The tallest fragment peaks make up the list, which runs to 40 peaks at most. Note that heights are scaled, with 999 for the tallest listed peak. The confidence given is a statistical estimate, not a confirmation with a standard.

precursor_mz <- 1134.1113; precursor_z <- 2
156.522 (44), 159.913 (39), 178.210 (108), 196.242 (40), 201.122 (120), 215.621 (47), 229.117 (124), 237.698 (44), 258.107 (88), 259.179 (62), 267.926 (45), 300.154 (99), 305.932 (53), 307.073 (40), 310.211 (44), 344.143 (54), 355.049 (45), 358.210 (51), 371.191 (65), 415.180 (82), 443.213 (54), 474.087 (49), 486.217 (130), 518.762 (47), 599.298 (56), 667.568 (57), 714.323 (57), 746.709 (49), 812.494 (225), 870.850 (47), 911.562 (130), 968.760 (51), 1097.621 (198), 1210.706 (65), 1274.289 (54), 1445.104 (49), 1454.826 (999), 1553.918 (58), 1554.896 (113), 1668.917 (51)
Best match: N(+0.98)LAADLDVPFLGEVPIVQSIR
Est. probability: 98%
Molecular formula: C103H167N25O32 | Mass error: -5.7 ppm | Share of listed intensity explained: 70% | Taxon: Flavobacterium johnsoniae | Measured neutral mass: 2266.208 Da | Stretches of unproven order: N1-L2, P9-F10, G12-E13, P15-R21
Fragment assignments:
156.522 (44) unknown, 159.913 (39) unknown, 178.210 (108) unknown, 196.242 (40) unknown, 201.122 (120) a2+, 215.621 (47) unknown, 229.117 (124) b2+, 237.698 (44) unknown, 258.107 (88) AAD internal, 259.179 (62) unknown, 267.926 (45) unknown, 300.154 (99) b3+, 305.932 (53) unknown, 307.073 (40) unknown, 310.211 (44) VPI internal, 344.143 (54) DLD internal, 355.049 (45) unknown, 358.210 (51) y3-NH3+, 371.191 (65) b4+, 415.180 (82) ADLD internal, 443.213 (54) DLDV internal, 474.087 (49) unknown, 486.217 (130) b5+, 518.762 (47) unknown, 599.298 (56) b6+, 667.568 (57) unknown, 714.323 (57) b7+, 746.709 (49) unknown, 812.494 (225) y7+, 870.850 (47) unknown, 911.562 (130) y8+, 968.760 (51) unknown, 1097.621 (198) y10+, 1210.706 (65) y11+, 1274.289 (54) unknown, 1445.104 (49) unknown, 1454.826 (999) y13+, 1553.918 (58) unknown, 1554.896 (113) unknown, 1668.917 (51) y15+

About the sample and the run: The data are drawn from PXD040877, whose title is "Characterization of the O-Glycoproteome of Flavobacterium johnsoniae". The sample was taken from Flavobacterium johnsoniae UW101. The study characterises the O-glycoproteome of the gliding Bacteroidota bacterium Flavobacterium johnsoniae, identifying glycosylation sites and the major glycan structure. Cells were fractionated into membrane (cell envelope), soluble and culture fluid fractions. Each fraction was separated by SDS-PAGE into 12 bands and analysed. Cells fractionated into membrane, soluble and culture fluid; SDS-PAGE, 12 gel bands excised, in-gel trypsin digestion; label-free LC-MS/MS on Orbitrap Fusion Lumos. Conditions of this sample: strain: UW101; material: soluble fraction; extract: SDS-PAGE gel bands, trypsin digest. Protease used: trypsin. The measurements were made on Orbitrap Fusion Lumos.